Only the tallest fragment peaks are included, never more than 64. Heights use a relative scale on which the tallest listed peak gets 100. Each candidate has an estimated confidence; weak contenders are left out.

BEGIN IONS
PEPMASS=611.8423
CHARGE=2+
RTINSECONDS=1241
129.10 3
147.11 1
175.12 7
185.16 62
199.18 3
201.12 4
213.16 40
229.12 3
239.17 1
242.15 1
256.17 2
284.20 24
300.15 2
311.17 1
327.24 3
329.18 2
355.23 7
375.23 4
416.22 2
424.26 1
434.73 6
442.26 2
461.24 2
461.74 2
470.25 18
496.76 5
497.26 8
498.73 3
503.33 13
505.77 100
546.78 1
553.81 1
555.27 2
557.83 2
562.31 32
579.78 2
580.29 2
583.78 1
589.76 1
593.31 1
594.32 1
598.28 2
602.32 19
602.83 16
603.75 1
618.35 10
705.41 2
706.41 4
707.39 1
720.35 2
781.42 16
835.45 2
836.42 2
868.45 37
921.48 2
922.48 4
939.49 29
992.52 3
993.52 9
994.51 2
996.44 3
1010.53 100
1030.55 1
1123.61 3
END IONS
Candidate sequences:
1) VIAASYDKTVR, 99%
Chemical formula: C54H91N15O17; Explained intensity: 82%; Measured neutral mass: 1221.670 Da; Order not shown by the fragments: T9-V10
Ions assigned: 175.12 is y1 +R | 375.23 is y3 +TV | 503.33 is y4 +K | 618.35 is y5 +D | 781.42 is y6 +Y | 868.45 is y7 +S | 434.73 is y7²⁺ | 939.49 is y8 +A | 470.25 is y8²⁺ | 1010.53 is y9 +A | 505.77 is y9²⁺ | 1123.61 is y10 +I | 562.31 is y10²⁺ | 213.16 is b2 +VI | 284.20 is b3 +A | 355.23 is b4 +A | 442.26 is b5 +S | 720.35 is b7 +YD | 921.48 is y8-H2O | 461.24 is y8-H2O²⁺ | 992.52 is y9-H2O | 496.76 is y9-H2O²⁺ | 424.26 is b5-H2O | 416.22 is b8-NH3²⁺ | 185.16 is a2 | 327.24 is a4 | 201.12 is TV internal | 256.17 is IAA internal

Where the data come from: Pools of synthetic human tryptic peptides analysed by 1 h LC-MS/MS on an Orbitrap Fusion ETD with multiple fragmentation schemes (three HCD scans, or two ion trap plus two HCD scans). The sample: run type: standard. Fragmentation technique: HCD. The sample consists of synthetic peptides.